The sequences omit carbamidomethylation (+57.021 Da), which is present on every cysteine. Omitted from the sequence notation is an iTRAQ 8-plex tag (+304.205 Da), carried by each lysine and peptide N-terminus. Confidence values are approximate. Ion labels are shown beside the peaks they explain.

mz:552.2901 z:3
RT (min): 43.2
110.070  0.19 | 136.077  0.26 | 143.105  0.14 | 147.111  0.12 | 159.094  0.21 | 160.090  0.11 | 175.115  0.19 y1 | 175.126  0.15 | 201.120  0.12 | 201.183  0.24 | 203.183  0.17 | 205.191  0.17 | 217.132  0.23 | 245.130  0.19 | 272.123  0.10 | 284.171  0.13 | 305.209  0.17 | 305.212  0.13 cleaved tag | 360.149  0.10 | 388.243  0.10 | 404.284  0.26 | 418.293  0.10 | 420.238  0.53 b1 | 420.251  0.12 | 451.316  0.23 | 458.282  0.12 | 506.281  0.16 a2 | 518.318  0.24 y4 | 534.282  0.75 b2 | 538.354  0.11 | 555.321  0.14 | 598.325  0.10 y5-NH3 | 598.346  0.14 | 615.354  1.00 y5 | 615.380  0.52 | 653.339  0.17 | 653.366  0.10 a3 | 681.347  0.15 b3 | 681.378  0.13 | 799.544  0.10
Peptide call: DNFPFDPPFVR
P(correct): 98%
Not ruled out: -
Modified residues: only the fixed ones | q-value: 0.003 | Measured neutral mass: 1653.848 Da

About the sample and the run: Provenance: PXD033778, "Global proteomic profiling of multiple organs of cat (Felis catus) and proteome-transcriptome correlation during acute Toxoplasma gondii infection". The sample under study is from Felis catus. Sample details: time: 7 days post-infection. Enzyme used for proteolysis: trypsin. Data acquired on TripleTOF 5600.